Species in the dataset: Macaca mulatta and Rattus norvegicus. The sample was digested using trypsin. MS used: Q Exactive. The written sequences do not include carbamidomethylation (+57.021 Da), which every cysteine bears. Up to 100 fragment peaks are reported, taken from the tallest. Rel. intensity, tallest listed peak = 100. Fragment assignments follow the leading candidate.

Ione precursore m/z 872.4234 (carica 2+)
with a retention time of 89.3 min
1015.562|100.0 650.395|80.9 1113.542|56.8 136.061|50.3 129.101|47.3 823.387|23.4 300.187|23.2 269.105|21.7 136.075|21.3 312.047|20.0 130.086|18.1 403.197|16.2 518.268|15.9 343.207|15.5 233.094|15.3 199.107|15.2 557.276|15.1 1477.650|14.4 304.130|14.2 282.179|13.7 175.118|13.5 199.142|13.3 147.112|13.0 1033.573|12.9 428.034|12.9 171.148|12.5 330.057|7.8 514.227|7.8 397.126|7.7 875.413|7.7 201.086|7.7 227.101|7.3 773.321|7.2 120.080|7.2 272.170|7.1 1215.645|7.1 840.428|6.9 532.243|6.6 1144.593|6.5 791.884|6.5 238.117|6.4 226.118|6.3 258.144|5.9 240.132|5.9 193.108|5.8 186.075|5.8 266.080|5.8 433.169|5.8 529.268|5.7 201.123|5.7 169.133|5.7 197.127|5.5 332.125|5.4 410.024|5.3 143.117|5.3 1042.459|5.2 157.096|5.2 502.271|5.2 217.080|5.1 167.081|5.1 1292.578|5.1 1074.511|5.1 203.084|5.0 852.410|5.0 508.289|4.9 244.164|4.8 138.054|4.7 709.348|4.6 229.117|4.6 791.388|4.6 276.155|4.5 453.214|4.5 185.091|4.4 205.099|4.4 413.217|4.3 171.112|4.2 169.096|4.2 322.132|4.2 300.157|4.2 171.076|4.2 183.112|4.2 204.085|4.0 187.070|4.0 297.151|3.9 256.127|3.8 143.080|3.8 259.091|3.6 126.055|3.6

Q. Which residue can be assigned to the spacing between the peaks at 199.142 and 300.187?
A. gap=101.045; residue=threonine (T); residue mass=101.048

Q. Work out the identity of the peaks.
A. 171.148 [a_2], 175.118 [y_1], 199.142 [b_2], 226.118 [internal PGA], 282.179 [b_3-H2O], 300.187 [b_3], 304.130 [internal TMA], 332.125 [internal MAE], 343.207 [y_3], 403.197 [internal VTMA], 413.217 [b_4-H2O], 502.271 [b_5], 508.289 [y_11-H3PO4(2+)], 557.276 [y_11(2+)], 650.395 [y_6], 1015.562 [y_11-H3PO4], 1113.542 [y_11], 1144.593 [y_12-H3PO4], 1215.645 [y_13-H3PO4]

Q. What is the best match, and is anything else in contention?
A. VVTMAEPGAAS(+79.97)PPLPAR
Certainty: 90%
Other candidates: none

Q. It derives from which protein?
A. Transmembrane protein 145 (TMEM145, F7GVZ5, Macaca mulatta), residues 501 to 517.